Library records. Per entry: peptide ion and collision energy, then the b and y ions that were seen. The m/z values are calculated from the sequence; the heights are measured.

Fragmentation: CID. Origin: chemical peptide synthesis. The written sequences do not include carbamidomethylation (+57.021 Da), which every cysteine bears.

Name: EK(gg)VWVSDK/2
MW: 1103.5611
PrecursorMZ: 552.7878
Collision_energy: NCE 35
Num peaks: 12
262.140 8 y(2)
349.172 100 y(3)
372.188 16 b(2)
448.240 46 y(4)
471.256 14 b(3)
488.267 8 y(7)++
634.320 79 y(5)
657.336 6 b(4)
733.388 62 y(6)
756.404 10 b(5)
843.436 2 b(6)
958.463 6 b(7)

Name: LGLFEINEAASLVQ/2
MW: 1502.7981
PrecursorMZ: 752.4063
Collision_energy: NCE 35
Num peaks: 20
246.145 16 y(2)
359.229 4 y(3)
431.265 4 b(4)
446.261 24 y(4)
517.298 10 y(5)
560.308 6 b(5)
588.335 17 y(6)
673.392 26 b(6)
717.378 57 y(7)
787.435 5 b(7)
831.421 27 y(8)
916.477 16 b(8)
944.505 7 y(9)
987.515 16 b(9)
1058.552 64 b(10)
1073.547 6 y(10)
1145.584 14 b(11)
1220.616 1 y(11)
1258.668 37 b(12)
1357.736 100 b(13)

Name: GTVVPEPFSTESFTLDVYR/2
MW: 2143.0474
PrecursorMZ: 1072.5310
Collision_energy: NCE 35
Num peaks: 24
338.182 1 y(2)
357.213 4 b(4)
437.251 3 y(3)
552.278 4 y(4)
583.309 3 b(6)
665.362 2 y(5)
766.409 6 y(6)
781.380 26 y(13)++
827.430 2 b(8)
894.428 100 y(15)++
913.478 3 y(7)
914.462 2 b(9)
943.962 25 y(16)++
993.496 1 y(17)++
1000.510 6 y(8)
1129.552 3 y(9)
1144.552 1 b(11)
1230.600 4 y(10)
1231.584 3 b(12)
1317.632 6 y(11)
1378.652 1 b(13)
1561.753 19 y(13)
1690.796 2 y(14)
1787.849 39 y(15)

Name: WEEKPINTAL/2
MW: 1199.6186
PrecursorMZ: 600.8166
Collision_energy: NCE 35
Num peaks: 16
203.139 4 y(2)
304.187 1 y(3)
316.129 16 b(2)
418.230 2 y(4)
445.172 11 b(3)
499.751 10 b(8)++
535.269 100 b(9)++
573.267 11 b(4)
628.366 11 y(6)
756.461 7 y(7)
783.404 9 b(6)
885.504 27 y(8)
897.446 8 b(7)
998.494 9 b(8)
1014.547 2 y(9)
1069.531 5 b(9)

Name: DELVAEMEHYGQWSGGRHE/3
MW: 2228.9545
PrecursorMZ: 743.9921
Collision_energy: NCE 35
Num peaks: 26
245.077 8 b(2)
358.161 11 b(3)
414.691 2 y(7)++
457.229 5 b(4)
498.242 1 y(4)
507.231 1 y(9)++
528.266 2 b(5)
555.263 5 y(5)
588.763 2 y(10)++
642.295 8 y(6)
657.309 6 b(6)
701.801 3 b(12)++
721.813 5 y(12)++
787.334 11 y(13)++
788.349 2 b(7)
794.840 3 b(13)++
828.375 5 y(7)
838.357 1 b(14)++
851.855 19 y(14)++
887.374 100 y(15)++
936.908 49 y(16)++
973.429 2 b(17)++
993.450 21 y(17)++
1013.455 1 y(9)
1041.958 2 b(18)++
1402.594 2 b(12)

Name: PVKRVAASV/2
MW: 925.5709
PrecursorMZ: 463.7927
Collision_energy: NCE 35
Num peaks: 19
197.128 22 b(2)
205.118 24 y(2)
276.155 6 y(3)
325.223 3 b(3)
326.219 20 b(6)++
347.193 3 y(4)
361.737 70 b(7)++
365.732 16 y(7)++
405.253 95 b(8)++
415.266 19 y(8)++
446.261 21 y(5)
481.325 12 b(4)
580.393 13 b(5)
602.362 26 y(6)
651.430 35 b(6)
722.467 44 b(7)
730.457 100 y(7)
809.499 8 b(8)
829.525 15 y(8)